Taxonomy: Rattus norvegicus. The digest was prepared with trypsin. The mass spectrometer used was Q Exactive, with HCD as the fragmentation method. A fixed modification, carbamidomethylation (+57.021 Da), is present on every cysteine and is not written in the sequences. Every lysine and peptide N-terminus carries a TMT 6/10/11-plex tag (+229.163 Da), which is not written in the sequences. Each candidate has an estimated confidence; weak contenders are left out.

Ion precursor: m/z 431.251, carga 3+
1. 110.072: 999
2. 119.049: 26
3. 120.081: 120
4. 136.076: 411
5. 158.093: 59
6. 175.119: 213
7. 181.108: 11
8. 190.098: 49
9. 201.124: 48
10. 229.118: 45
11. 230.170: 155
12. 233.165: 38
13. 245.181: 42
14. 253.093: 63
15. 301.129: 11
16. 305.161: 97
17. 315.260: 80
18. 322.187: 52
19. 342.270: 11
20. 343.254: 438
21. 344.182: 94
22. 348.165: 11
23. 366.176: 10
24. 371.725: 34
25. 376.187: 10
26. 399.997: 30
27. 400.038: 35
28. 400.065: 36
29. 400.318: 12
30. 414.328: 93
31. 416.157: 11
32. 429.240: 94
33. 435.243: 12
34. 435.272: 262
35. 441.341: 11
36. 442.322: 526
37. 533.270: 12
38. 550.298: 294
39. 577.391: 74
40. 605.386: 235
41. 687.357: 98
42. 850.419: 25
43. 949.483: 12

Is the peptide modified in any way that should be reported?
Modifications to report: none.

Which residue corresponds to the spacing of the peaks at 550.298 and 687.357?
Gap: 137.059 | Match: histidine (H) | Residue mass: 137.059

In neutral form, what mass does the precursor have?
1290.731 Da, where the mass equals 3 times (m/z − 1.00728).

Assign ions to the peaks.
Imm-H (110.072) | b2 (442.322) | b1 (343.254) | Imm-Y (136.076) | y4 (550.298) | y3 (435.272) | b3 (605.386) | y1 (175.119) | tag ion (230.170) | Imm-F (120.081) | y5 (687.357) | y2-NH3 (305.161) | b5 2+ (429.240) | y5 2+ (344.182) | a2 (414.328) | a1 (315.260) | a3 (577.391) | internal-HD (253.093) | y1-NH3 (158.093) | y2 (322.187) | internal-DL-CO (201.124) | internal-DL (229.118) | b4 2+ (371.725) | y6 (850.419) | y7 (949.483) | y4-NH3 (533.270) | internal-YH (301.129) | internal-YHD (416.157) | internal-DLF (376.187) | internal-HDL (366.176)

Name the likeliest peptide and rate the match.
1. LVYHDLFR	high, 99%